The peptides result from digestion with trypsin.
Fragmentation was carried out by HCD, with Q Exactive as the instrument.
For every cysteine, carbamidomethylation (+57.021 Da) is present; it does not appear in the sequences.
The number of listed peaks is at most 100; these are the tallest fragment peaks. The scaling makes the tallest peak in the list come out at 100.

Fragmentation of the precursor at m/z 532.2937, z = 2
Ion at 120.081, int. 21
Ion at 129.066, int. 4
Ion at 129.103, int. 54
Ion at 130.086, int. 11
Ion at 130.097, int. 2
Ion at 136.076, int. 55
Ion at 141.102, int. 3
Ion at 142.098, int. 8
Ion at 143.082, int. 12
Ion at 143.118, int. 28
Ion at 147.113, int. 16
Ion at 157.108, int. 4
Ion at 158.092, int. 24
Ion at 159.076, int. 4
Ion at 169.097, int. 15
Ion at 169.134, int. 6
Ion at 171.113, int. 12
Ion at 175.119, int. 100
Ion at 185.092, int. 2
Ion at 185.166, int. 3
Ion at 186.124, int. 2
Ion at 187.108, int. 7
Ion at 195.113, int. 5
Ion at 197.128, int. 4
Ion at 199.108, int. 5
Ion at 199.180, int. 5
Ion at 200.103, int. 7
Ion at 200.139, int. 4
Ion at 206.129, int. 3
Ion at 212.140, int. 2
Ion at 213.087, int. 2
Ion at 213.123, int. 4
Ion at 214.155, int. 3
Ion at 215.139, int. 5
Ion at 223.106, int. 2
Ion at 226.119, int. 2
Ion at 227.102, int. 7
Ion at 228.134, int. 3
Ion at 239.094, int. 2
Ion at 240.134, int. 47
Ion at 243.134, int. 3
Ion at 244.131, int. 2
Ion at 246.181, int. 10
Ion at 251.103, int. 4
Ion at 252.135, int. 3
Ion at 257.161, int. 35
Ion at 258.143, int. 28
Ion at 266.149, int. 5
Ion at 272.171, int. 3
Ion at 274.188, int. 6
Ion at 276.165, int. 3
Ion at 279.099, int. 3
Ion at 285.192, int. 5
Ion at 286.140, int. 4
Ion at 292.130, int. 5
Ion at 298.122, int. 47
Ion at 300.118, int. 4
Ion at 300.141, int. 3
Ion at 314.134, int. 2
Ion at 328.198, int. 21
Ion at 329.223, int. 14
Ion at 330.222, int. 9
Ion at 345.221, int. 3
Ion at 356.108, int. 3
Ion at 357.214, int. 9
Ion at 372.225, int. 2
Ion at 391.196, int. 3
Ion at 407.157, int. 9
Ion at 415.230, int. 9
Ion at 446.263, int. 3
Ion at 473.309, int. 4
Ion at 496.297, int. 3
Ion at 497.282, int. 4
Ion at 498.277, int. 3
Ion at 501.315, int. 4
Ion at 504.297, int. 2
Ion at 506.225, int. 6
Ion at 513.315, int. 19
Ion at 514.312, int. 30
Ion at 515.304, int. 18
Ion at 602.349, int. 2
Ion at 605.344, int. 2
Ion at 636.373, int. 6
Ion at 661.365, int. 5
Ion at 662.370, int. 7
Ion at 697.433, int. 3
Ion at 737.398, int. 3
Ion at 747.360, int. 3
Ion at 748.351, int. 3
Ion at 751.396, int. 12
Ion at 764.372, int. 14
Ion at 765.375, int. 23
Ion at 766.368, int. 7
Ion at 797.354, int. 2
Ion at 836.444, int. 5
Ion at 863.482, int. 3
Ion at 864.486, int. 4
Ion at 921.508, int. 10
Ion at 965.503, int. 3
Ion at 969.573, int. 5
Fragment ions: 147.113 (y(1) +K) | 246.181 (y(2) +V) | 473.309 (y(4) +QV) | 636.373 (y(5) +Y) | 751.396 (y(6) +D) | 864.486 (y(7) +I) | 921.508 (y(8) +G) | 143.082 (b(2) +AA) | 200.103 (b(3) +G) | 129.103 (y(1)-18) | 130.086 (y(1)-17) | 136.076 (imm Y)
Candidate: AAGIDYQVVK, 0.90
Modifications: none | Theoretical neutral mass: 1062.5710 Da | Matched intensity: 21% | Backbone bonds with an ion: 7 of 9 | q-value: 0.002 | Observed mass: 1062.573 Da | Order taken from the database: Q7-V8